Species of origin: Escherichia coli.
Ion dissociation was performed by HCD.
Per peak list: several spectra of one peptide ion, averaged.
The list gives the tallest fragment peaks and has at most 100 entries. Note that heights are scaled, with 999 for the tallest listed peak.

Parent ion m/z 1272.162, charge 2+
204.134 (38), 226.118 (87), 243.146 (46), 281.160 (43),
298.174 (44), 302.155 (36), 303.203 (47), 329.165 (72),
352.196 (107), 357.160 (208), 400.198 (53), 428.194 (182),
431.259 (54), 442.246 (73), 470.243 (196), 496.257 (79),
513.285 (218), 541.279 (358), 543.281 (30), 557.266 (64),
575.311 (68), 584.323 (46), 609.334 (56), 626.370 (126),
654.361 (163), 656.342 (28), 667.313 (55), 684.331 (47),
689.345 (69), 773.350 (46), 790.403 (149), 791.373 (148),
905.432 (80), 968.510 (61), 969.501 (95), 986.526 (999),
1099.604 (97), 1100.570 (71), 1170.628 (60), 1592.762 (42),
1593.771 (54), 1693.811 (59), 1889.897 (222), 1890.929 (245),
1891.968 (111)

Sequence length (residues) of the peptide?
Residues: 27.

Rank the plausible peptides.
APAGMILPVTSGDYAIPVTNGSGAVGK
Confidence: near certain

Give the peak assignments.
204.134 [y2], 226.118 [int. PAG], 298.174 [int. PVT], 302.155 [int. GMI], 303.203 [y3], 357.160 [int. PAGM], 400.198 [a5], 428.194 [b5], 431.259 [y5], 470.243 [int. PAGMI], 513.285 [a6], 541.279 [b6], 575.311 [y7], 626.370 [a7], 654.361 [b7], 689.345 [y8], 790.403 [y9], 968.510 [y11-H2O], 969.501 [y11-NH3], 986.526 [y11], 1099.604 [y12], 1170.628 [y13], 1592.762 [y17], 1593.771 [y17 M+1], 1693.811 [y18], 1889.897 [y20], 1890.929 [y20 M+1]

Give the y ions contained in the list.
y2, y3, y5, y7, y8, y9, y11, y12, y13, y17, y18 and y20.

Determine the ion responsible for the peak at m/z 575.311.
For m/z 575.311, the assignment is y7: the last 7 residues (GSGAVGK), charge 1+.

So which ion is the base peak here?
That's y11 at m/z 986.526, in other words the last 11 residues (PVTNGSGAVGK), charge 1+.

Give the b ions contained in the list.
b5, b6 and b7.